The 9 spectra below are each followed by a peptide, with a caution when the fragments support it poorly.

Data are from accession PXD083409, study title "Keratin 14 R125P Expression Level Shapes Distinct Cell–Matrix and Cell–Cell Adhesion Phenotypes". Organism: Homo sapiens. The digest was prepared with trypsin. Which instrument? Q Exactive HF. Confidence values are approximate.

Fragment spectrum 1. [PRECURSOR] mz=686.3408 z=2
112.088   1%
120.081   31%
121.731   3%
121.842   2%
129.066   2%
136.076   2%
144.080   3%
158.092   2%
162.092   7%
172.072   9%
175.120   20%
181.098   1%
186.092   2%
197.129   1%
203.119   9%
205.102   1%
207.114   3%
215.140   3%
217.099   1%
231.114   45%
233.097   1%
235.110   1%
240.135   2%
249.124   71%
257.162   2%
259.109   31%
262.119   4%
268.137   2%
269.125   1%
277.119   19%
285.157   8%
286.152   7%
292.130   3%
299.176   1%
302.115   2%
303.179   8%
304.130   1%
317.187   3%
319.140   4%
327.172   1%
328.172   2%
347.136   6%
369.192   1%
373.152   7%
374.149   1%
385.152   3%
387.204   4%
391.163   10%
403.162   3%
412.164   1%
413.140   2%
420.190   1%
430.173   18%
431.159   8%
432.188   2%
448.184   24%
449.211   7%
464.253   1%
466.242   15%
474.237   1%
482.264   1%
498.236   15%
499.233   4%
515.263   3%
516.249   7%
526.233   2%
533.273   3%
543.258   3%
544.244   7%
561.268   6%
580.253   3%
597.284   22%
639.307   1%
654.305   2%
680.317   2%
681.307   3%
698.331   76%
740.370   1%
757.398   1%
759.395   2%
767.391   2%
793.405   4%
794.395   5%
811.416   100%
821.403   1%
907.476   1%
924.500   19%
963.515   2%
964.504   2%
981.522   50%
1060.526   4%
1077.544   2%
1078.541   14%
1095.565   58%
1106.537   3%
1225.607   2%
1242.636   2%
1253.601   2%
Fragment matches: y1 +R at 175.120, y2 +Q at 303.179, y3 +Y at 466.242, y4 +M at 597.284, y5 +T at 698.331, y6 +L at 811.416, y7 +L at 924.500, y8 +G at 981.522, y9 +N at 1095.565, y10 +F at 1242.636, b2 +[Acetyl]-SF at 277.119, b3 +N at 391.163, b4 +G at 448.184, b5 +L at 561.268, y1-NH3 at 158.092, y2-NH3 at 286.152, y3-NH3 at 449.211, y4-NH3 at 580.253, y5-H2O at 680.317, y5-NH3 at 681.307, y6-H2O at 793.405, y6-NH3 at 794.395, y7-NH3 at 907.476, y8-H2O at 963.515, y8-NH3 at 964.504, y8-H2O²⁺ at 482.264, y9-NH3 at 1078.541, y10-NH3 at 1225.607, b2-H2O at 259.109, b3-H2O at 373.152, b4-H2O at 430.173, b4-NH3 at 431.159, b5-H2O at 543.258, b5-NH3 at 544.244, a2 at 249.124, a4 at 420.190, a5 at 533.273, internal-NG at 172.072, internal-LT-H2O at 197.129, internal-TM-CO at 205.102, internal-LT at 215.140, internal-TM at 233.097, internal-FN at 262.119, internal-NGL at 285.157, internal-YQ at 292.130, internal-FNG at 319.140, imm. R-NH3 at 112.088, imm. F at 120.081, imm. Y at 136.076
Potential peptides:
- [Acetyl]-SFNGLLTMYQR (favoured, 70%)

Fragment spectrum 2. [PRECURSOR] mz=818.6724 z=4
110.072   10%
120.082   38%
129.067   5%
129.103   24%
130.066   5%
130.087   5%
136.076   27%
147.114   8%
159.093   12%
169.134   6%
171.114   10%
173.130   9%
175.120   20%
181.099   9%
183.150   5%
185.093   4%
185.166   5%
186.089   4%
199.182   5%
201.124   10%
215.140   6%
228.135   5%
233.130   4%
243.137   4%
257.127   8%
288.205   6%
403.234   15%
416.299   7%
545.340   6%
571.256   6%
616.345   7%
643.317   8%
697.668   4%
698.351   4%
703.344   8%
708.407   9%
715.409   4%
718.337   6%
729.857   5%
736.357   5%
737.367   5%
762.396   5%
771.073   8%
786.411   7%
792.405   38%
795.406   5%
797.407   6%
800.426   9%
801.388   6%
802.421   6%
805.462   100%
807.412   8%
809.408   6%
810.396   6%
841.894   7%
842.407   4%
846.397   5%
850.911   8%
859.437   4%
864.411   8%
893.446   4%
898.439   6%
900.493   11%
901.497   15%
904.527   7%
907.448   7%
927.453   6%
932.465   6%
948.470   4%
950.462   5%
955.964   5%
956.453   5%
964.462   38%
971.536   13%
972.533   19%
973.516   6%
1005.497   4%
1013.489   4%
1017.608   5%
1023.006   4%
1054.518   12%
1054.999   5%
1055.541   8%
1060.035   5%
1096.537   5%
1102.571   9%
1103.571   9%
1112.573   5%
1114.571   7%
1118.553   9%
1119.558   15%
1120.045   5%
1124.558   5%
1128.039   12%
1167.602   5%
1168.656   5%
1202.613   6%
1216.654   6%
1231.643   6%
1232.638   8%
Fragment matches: y1 +R at 175.120, y2 +L at 288.205, y5 +GLS at 545.340, y6 +Y at 708.407, y7 +P at 805.462, y7²⁺ at 403.234, y8 +V at 904.527, y9 +L at 1017.608, b2 +VT at 201.124, b16²⁺ at 850.911, b17²⁺ +I at 907.448, b18²⁺ +N at 964.462, b18³⁺ at 643.317, b21²⁺ +PTE at 1128.039, b16-H2O²⁺ at 841.894, b17-H2O²⁺ at 898.439, b18-NH3²⁺ at 955.964, b20-H2O²⁺ at 1054.518, b20-NH3²⁺ at 1054.999, a2 at 173.130, imm. H at 110.072, imm. F at 120.082, imm. Y at 136.076
Potential peptides:
- VTNN[Deamidated]M[Oxidation]QRPGFATHAASINPTELVPYGLSLR (outside chance, 35%)
- VTN[Deamidated]NM[Oxidation]QRPGFATHAASINPTELVPYGLSLR (outside chance, 35%)
- VTNNM[Oxidation]Q[Deamidated]RPGFATHAASINPTELVPYGLSLR (outside chance, 10%)
- VTNNMQRP[Oxidation]GFATHAASIN[Deamidated]PTELVPYGLSLR (outside chance, 5%)

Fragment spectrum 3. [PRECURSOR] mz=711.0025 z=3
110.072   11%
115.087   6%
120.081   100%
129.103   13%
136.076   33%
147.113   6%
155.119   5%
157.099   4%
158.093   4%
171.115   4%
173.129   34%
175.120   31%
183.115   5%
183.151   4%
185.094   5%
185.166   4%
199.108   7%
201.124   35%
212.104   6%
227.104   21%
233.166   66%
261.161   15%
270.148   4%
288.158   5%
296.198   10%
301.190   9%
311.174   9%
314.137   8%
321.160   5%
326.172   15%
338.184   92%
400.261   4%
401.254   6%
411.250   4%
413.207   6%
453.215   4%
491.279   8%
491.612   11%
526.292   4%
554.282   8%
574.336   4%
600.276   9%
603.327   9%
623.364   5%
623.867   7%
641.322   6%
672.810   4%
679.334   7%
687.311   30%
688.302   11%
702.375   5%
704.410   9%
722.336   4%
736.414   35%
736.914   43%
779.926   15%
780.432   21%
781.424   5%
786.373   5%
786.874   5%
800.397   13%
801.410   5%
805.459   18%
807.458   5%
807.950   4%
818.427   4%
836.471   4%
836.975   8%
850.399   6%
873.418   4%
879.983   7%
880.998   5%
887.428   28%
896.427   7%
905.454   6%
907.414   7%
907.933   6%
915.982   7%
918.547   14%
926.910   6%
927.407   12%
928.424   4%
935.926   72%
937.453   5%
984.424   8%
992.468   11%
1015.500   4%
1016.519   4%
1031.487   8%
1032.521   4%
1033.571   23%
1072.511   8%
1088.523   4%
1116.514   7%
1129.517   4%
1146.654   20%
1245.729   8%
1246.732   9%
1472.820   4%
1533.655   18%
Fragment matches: nothing assigned
Potential peptides: unassigned

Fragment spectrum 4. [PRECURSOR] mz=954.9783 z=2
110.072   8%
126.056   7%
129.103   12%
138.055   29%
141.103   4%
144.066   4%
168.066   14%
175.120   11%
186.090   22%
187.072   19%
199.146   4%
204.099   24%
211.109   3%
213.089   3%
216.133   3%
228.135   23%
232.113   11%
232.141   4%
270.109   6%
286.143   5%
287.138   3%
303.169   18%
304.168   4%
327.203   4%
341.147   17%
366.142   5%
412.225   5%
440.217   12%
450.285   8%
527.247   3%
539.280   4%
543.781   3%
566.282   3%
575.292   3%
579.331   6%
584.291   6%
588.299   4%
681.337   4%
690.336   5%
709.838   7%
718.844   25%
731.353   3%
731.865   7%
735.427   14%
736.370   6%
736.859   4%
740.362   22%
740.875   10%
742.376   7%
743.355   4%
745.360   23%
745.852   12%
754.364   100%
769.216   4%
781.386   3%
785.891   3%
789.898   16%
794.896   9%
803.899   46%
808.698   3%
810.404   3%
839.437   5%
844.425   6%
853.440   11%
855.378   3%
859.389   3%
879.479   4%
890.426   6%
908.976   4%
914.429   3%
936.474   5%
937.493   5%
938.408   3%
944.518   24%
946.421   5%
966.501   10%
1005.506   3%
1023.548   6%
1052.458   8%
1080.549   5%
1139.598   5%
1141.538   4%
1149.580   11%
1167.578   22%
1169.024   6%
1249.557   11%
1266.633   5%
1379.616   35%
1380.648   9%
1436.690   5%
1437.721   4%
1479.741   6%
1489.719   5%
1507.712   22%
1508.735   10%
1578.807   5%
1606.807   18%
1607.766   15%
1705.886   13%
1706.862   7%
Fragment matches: y2 +QG at 204.099, y3 +V at 303.169, y8 at 742.376, b4 at 450.285, b5 +E at 579.331, b7 +GV at 735.427, b9 +GS at 879.479, b11 +GS at 1023.548, b12 +G at 1080.549, b13 +S at 1167.578, b13²⁺ at 584.291, b15²⁺ +PD at 690.336, b16 +G at 1436.690, b16²⁺ at 718.844, b17 +A at 1507.712, b17²⁺ at 754.364, b18 +V at 1606.807, b18²⁺ at 803.899, b19 +V at 1705.886, b19²⁺ at 853.440, y2-H2O at 186.090, y2-NH3 at 187.072, y3-NH3 at 286.143, b11-H2O at 1005.506, b13-H2O at 1149.580, b13-H2O²⁺ at 575.292, b15-H2O²⁺ at 681.337, b16-H2O²⁺ at 709.838, b17-H2O at 1489.719, b17-H2O²⁺ at 745.360, b17-NH3²⁺ at 745.852, b18-H2O²⁺ at 794.896, b19-H2O²⁺ at 844.425, internal-VV at 199.146, internal-PD at 213.089, internal-VQ at 228.135, internal-PDG at 270.109, internal-VVQ at 327.203, internal-PDGA at 341.147, internal-PDGAV at 440.217, imm. H at 110.072
Potential peptides:
- KALHEGVGSGSGSPDGAVVQG (secure, 99%)
Mods: none
Explained intensity: 57%
Taxon: Homo sapiens

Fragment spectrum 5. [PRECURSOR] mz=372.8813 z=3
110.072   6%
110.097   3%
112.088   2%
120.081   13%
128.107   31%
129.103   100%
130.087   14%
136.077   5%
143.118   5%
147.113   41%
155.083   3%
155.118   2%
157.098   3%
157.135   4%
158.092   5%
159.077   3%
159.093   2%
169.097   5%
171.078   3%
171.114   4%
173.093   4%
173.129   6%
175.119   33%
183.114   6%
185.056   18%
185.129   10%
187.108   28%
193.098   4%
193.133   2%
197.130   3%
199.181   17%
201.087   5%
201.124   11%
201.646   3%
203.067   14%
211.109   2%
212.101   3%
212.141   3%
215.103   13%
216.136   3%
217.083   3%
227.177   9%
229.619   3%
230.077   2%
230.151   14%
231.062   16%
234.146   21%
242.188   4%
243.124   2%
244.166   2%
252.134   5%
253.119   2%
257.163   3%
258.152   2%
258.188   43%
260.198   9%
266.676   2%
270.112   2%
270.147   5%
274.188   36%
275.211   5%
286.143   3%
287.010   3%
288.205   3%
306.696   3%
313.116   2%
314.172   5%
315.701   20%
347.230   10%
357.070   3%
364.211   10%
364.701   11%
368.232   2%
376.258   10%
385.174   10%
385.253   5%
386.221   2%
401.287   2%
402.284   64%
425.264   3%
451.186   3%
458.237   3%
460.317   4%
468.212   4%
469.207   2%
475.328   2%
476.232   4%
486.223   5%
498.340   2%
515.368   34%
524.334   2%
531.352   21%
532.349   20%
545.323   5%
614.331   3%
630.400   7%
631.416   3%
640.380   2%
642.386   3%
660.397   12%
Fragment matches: y1 +K at 147.113, y2 +K at 275.211, y3 +T at 376.258, y4 +V at 475.328, y5 +G at 532.349, y5²⁺ at 266.676, y6 +V at 631.416, b2 +[Acetyl]-LN at 270.147, b3 +D at 385.174, b4 +T at 486.223, y1-H2O at 129.103, y1-NH3 at 130.087, y2-NH3 at 258.188, b2-H2O at 252.134, b2-NH3 at 253.119, b4-H2O at 468.212, a1 at 128.107
Potential peptides:
- [Acetyl]-LNDTVGVTKK (probable, 85%)
Mods: acetylation on the N-terminus
Explained intensity: 32%
Taxon: Homo sapiens

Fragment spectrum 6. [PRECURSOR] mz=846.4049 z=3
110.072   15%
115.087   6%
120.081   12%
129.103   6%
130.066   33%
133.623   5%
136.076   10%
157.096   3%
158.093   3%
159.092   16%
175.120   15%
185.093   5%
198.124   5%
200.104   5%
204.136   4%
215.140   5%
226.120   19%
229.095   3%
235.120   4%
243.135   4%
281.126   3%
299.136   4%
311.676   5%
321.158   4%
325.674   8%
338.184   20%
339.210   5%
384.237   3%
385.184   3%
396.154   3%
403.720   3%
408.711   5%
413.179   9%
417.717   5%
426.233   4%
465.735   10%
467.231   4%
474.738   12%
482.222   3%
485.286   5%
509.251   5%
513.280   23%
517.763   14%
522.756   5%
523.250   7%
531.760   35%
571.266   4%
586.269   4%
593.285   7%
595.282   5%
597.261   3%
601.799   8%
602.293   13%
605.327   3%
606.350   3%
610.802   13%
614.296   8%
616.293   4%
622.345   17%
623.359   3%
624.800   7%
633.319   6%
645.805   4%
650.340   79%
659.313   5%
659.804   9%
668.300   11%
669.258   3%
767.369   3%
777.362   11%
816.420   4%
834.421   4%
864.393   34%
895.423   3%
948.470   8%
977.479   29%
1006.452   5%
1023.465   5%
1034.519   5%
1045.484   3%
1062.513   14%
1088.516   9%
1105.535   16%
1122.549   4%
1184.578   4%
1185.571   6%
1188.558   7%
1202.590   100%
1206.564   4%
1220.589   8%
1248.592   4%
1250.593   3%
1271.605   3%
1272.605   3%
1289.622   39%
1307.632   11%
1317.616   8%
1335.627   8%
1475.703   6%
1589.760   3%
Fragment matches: y1 +R at 175.120, y2 +Y at 338.184, y3 +E at 467.231, y4 +F at 614.296, y5 +Y at 777.362, y6 +S at 864.393, y7 +L at 977.479, y8 +Q at 1105.535, y9 +P at 1202.590, y9²⁺ at 601.799, y10 +S at 1289.622, y11 +W at 1475.703, y12 +N at 1589.760, b3 +RLN at 384.237, b4 +E at 513.280, b5 +H at 650.340, b5²⁺ at 325.674, b7 +PS at 834.421, b7²⁺ at 417.717, b8 +N at 948.470, b8²⁺ at 474.738, b9 +N at 1062.513, b9²⁺ at 531.760, b10 +W at 1248.592, b10²⁺ at 624.800, b11 +S at 1335.627, y1-NH3 at 158.093, y2-NH3 at 321.158, y4-NH3²⁺ at 299.136, y8-NH3 at 1088.516, y9-H2O at 1184.578, y9-NH3 at 1185.571, y9-NH3²⁺ at 593.285, y10-H2O at 1271.605, y10-NH3 at 1272.605, b5-NH3 at 633.319, b7-H2O at 816.420, b7-H2O²⁺ at 408.711, b8-H2O²⁺ at 465.735, b9-NH3 at 1045.484, b9-H2O²⁺ at 522.756, b9-NH3²⁺ at 523.250, b10-NH3²⁺ at 616.293, b11-H2O at 1317.616, b11-H2O²⁺ at 659.313, b11-NH3²⁺ at 659.804, a4 at 485.286, a5 at 622.345, a9 at 1034.519, a11 at 1307.632, internal-PS at 185.093, internal-PQ-CO at 198.124, internal-PQ at 226.120, internal-NN at 229.095, internal-HP at 235.120, internal-PSNN at 413.179, imm. H at 110.072, imm. F at 120.081, imm. Y at 136.076, imm. W at 159.092
Potential peptides:
- RLNEHPSNNWSPQLSYFEYR (secure, 99%)
Mods: none
Explained intensity: 76%
Taxon: Homo sapiens

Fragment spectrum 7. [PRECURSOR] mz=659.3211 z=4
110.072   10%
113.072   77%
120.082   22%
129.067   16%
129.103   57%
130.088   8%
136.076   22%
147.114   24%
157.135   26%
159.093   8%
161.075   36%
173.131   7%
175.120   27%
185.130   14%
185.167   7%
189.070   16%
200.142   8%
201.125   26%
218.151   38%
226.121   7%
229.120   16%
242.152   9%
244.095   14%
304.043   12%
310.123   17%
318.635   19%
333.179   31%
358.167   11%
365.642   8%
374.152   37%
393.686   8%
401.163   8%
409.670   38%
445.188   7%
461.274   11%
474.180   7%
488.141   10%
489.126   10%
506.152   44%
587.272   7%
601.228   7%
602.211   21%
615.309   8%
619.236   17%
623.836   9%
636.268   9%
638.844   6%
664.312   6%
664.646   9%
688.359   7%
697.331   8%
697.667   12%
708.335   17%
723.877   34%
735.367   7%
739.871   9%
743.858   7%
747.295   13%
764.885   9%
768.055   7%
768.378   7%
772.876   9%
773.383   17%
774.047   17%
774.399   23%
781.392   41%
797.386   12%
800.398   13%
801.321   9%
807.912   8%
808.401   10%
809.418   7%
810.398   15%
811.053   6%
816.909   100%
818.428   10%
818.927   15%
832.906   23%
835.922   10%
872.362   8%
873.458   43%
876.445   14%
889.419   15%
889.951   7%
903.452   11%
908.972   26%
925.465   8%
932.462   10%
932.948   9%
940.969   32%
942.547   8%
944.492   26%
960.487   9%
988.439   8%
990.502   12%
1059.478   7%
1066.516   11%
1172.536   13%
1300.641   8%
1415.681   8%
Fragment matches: nothing assigned
Potential peptides: unknown

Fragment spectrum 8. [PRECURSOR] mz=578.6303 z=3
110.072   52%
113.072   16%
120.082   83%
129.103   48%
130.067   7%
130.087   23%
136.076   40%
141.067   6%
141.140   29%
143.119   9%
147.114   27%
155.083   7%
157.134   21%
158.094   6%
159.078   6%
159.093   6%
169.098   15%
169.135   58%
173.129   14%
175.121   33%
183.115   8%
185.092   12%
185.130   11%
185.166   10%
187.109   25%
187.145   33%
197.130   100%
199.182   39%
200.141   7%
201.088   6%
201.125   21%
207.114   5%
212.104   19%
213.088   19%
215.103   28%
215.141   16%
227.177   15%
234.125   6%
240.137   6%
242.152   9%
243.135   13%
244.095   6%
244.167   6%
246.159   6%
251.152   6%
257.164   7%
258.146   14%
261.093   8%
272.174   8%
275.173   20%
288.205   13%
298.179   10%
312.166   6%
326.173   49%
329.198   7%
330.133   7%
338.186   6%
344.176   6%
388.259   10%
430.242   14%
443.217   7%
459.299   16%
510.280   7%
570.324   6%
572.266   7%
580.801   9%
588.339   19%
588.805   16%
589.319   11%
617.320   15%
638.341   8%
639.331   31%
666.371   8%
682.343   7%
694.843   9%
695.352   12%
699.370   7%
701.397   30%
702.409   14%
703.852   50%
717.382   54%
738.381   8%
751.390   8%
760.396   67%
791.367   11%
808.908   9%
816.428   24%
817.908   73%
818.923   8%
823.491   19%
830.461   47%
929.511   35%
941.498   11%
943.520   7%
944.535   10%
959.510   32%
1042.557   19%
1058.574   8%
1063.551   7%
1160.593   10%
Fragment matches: nothing assigned
Potential peptides: no reliable match

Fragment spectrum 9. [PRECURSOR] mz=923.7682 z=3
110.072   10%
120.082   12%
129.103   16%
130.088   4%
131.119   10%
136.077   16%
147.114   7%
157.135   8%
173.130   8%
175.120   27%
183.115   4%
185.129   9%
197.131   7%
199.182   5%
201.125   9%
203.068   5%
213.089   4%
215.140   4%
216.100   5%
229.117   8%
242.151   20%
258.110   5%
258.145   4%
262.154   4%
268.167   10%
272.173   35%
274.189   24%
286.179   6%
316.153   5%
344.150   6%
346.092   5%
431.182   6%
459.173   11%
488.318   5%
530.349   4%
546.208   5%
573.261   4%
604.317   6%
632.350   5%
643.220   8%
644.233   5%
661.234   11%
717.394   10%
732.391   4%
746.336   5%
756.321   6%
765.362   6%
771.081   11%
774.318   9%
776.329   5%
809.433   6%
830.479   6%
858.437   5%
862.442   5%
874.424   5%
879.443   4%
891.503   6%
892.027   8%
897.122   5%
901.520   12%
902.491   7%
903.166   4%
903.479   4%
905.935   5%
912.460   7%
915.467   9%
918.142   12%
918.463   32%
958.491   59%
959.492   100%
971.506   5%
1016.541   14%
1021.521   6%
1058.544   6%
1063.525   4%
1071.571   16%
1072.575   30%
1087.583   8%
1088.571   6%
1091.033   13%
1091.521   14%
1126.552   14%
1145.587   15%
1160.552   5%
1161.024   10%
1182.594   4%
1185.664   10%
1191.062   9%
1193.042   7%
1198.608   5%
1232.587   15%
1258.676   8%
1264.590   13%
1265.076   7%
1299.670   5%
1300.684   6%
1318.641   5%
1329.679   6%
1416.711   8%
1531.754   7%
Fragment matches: y1 +R at 175.120, y2 +V at 274.189, y6 at 717.394, y7 +L at 830.479, y8 +A at 901.520, y9 +D at 1016.541, y10 +A at 1087.583, y12 +NQ at 1329.679, y21²⁺ at 1191.062, y22²⁺ +M[Oxidation] at 1264.590, b2 +LQ at 242.151, y11-NH3 at 1198.608, y22-CH4SO²⁺ at 1232.587
Potential peptides:
- LQM[Oxidation]EAGLC[Carbamidomethyl]EEQLNQADALLQSDVR with a sodium ion in place of a proton (+21.982 Da) (unlocalised) (probable, 90%)
Taxon: Homo sapiens